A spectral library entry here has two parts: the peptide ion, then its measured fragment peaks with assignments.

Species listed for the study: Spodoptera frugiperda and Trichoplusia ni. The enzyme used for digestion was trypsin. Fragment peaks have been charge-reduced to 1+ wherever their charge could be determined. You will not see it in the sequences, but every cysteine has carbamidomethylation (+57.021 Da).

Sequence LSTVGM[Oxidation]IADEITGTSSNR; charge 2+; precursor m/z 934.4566
110.0716 24
129.1024 64
136.0757 24
155.1179 20
156.0768 56
167.0815 28
173.1286 24 a2
175.1192 19 y1
183.1129 15 b2-18
185.0921 17
201.1234 23 b2
205.0641 28 GM[Oxidation] internal
266.1499 36
267.1069 19
280.1655 19
284.1608 78 b3-18
298.1760 17
304.1324 18 VGM[Oxidation] internal
318.1483 16 GM[Oxidation]I internal
447.1979 32
463.2245 24 y4
541.2960 12 b6-64
558.2275 13
569.2678 15
587.2837 12 b6-18
621.2949 39 y6
705.3062 13
722.3423 64 y7
835.4274 34 y8
964.4678 48 y9
1079.4960 59 y10
1087.4825 18
1104.4982 18
1122.5125 22
1150.5331 100 y11
1263.6166 41 y12
1288.5879 22
1346.6553 13 y13-64
1403.6750 63 y14-64
1467.6721 22 y14
Match probability: 0.99

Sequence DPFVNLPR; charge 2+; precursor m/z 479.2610
110.0716 15
120.0810 100 imm. F
129.1024 32
130.0864 14
136.0758 13
147.1129 20
167.0813 5
174.0549 9
175.1190 15 y1
183.0554 5
185.0921 37 a2
196.0606 6
199.1805 15
213.0869 24 b2
217.1335 12 PF-28 internal
219.1492 9
227.1754 10
233.1650 14
245.1282 8 PF internal
247.1079 6
248.1609 5
249.1600 6
255.1142 10
255.1459 30 y2-17
260.1971 11
272.1719 21 y2
325.1181 6
342.1447 5 b3-18
360.1550 15 b3
361.1986 5
385.2561 11 y3
482.2727 7 y4-17
499.2989 56 y4
547.3218 5
598.3672 57 y5
609.3547 5
660.4022 6
699.4144 13
731.4417 19
745.4358 50 y6
Match probability: 0.99

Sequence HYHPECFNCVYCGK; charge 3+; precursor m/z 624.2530
110.0716 38 imm. H
120.0810 33 imm. F
129.1024 17 y1-18
130.0864 8 y1-17
133.0431 30 imm. C(cam)
136.0758 18 imm. Y
147.1128 12 y1
181.0971 7
186.1238 6 y2-18
199.1078 12 PE-28 internal
204.1343 26 y2
227.1027 14 PE internal
232.1114 6
235.1192 5 HP internal
273.1343 8 a2
275.0808 6 NC internal
280.1110 7
301.1296 34 b2
324.1010 6 YC internal
346.1523 8 y3-18
364.1644 47 y3
374.1496 6 NCV internal
387.1327 14 PEC internal
420.1781 100 b3-18
438.1883 33 b3
527.2278 43 y4
626.2969 12 y5
636.2886 29 a5
664.2838 36 b5
733.3045 18
786.3256 15 y6
796.3200 17 a6
824.3136 32 b6
900.3673 10 y7
943.3881 9 a7
971.3826 7 b7
1085.4243 16 b8
1154.4460 9
1245.4528 5 b9
1248.5718 5
Match probability: 0.99

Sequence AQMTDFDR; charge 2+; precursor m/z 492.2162
110.0715 98
120.0809 10 imm. F
129.1023 37
130.0864 25
133.0430 13
147.1127 33
155.0813 7
155.0928 23
158.0924 10 y1-17
166.0498 31
167.0815 7
175.1189 86 y1
183.0764 70 b2-17
199.1077 7
200.1029 81 b2
249.0979 12
260.1968 13
266.1248 22
273.1200 16 y2-17
290.1451 7 y2
301.1140 9
345.1609 14
348.1219 10 MTD internal
379.2083 7
420.1871 8 y3-17
437.2144 72 y3
450.2451 15
519.2670 10
552.2406 23 y4
610.2773 27
653.2878 50 y5
717.4317 11
723.3623 13
732.4235 8
767.3087 7 y6-17
784.3282 100 y6
894.3763 12 y7-18
895.3592 23 y7-17
958.5204 17
981.6419 8
Match probability: 0.99

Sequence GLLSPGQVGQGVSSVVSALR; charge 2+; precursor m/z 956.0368
120.0809 27
129.1023 16
136.0756 40
143.1179 13 a2
147.1125 19
169.0975 9
171.1125 18 b2
173.1285 11 LS-28 internal
175.1189 31 y1
183.1493 19
201.1228 20 LS internal
211.1444 9
219.1124 13
240.1338 22
242.1502 8
247.1072 10
264.1341 12
274.1190 9
283.1396 38 PGQ internal
284.1960 17 b3
311.1716 14
313.1887 13
360.1554 11
382.2090 23 PGQV internal
386.1548 9
421.1718 8
431.1923 11
446.2735 12 y4
520.2045 16
648.2680 9
818.4760 31 y8
892.4272 23
974.5668 39 y10
1102.6237 10 y11
1159.6411 100 y12
1164.6261 9
1258.7103 39 y13
1279.6342 12
1489.7843 33
1540.8436 93 y16
Match probability: 0.99